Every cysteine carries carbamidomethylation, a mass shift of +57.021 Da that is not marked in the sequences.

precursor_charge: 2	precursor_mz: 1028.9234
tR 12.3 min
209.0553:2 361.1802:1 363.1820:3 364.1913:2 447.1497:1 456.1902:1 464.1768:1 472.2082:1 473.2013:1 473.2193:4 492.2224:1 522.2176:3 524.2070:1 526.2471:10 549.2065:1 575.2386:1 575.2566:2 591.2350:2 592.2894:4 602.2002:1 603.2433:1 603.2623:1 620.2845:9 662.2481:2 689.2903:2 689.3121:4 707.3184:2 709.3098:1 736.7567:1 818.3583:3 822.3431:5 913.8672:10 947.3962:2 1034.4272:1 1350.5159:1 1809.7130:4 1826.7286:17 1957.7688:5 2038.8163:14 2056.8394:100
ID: VMQNFSDSNSEEYYESK
Assignment confidence: 0.99
Molecular formula: C87H125N21O35S
Monoisotopic mass: 2055.8368 Da
Precursor error: -2.2 ppm
Cleavages seen: 12 of 16
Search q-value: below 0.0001
Species: Saccharomyces cerevisiae
Measured neutral mass: 2055.832 Da
Order not shown by the fragments: Q3-N4, S8-N9, E15-K17
Peak labels:
363.18,y3
456.19,b4-17
464.18,int NFSD
473.22,b4
526.25,y4
592.29,a5
603.26,b5-17
620.28,b5
689.31,y5
707.32,b6
818.36,y6
822.34,b7
913.87,y15(2+)
947.40,y7
1034.43,y8
1809.71,y15-17
1826.73,y15
1957.77,y16
2056.84,precursor

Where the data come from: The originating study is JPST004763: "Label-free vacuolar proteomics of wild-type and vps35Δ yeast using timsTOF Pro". The sample derives from Saccharomyces cerevisiae. Conditions of this sample: strain: BY4741; material: isolated vacuoles; genotype: vps35 deletion; time: stationary phase. The protease used was trypsin. Measurements were performed with timsTOF Pro as the instrument.